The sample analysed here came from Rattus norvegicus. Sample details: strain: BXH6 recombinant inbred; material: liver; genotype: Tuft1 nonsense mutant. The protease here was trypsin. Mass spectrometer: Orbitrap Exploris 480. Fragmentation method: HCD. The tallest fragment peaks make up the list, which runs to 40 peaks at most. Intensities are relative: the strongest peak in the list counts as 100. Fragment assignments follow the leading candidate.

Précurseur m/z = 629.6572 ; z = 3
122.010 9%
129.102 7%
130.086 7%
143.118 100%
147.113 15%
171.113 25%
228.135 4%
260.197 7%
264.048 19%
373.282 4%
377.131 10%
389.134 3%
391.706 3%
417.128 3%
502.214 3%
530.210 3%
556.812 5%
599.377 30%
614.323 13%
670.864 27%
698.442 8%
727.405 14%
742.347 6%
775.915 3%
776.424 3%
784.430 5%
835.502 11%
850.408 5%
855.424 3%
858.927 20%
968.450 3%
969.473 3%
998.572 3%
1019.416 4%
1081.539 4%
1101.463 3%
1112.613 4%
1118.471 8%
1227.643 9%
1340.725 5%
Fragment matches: 129.102 (y1-H2O), 130.086 (y1-NH3), 143.118 (a2), 147.113 (y1), 171.113 (b2), 228.135 (NL internal), 260.197 (y2), 264.048 (C[+45.9877]N internal), 373.282 (y3), 377.131 (IC[+45.9877]N internal), 417.128 (b4-NH3), 530.210 (b5-NH3), 556.812 (y9++), 599.377 (y5), 614.323 (y10++), 670.864 (y11++), 698.442 (y6), 727.405 (y12++), 775.915 (y13-NH3++), 776.424 (y13-NH3++ isotope), 784.430 (y13++), 835.502 (y7), 850.408 (y14-NH3++), 858.927 (y14++), 998.572 (y8), 1112.613 (y9), 1227.643 (y10), 1340.725 (y11)
Peptide call: GIC[+45.9877]NLLDNYHVPELIK
How sure: very high
Mods: methylthio (MMTS) blocking on C3; Precursor error: +3.6 ppm; Share of listed intensity explained: 88%; Backbone bonds with an ion: 13 of 15; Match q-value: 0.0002; Taxon: Rattus norvegicus; Order taken from the database: G1-I2, P12-E13